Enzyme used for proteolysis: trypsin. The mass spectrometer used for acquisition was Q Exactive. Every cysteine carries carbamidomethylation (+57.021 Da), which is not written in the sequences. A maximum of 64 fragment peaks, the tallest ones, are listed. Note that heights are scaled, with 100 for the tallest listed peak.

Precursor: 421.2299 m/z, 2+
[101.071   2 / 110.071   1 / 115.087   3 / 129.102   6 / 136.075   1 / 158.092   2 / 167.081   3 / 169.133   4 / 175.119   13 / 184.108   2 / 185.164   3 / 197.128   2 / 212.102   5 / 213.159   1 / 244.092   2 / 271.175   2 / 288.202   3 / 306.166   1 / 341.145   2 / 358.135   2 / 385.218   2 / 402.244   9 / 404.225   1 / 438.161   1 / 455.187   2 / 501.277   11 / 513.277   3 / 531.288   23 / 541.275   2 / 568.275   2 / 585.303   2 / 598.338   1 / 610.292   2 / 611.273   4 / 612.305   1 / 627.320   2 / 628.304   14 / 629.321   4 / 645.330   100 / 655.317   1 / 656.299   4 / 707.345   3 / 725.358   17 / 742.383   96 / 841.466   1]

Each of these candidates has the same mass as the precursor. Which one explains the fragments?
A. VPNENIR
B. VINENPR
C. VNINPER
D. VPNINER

Answer: A (VPNENIR).

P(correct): 99%
Ions assigned: 158.092 = y1-NH3, 169.133 = a2, 175.119 = y1, 184.108 = int. PN-CO, 197.128 = b2, 212.102 = int. PN, 244.092 = int. NE, 271.175 = y2-NH3, 288.202 = y2, 341.145 = int. PNE, 358.135 = int. NEN, 385.218 = y3-NH3, 402.244 = y3, 455.187 = int. PNEN, 513.277 = y4-H2O, 531.288 = y4, 568.275 = int. PNENI, 627.320 = y5-H2O, 628.304 = y5-NH3, 645.330 = y5, 725.358 = y6-NH3, 742.383 = y6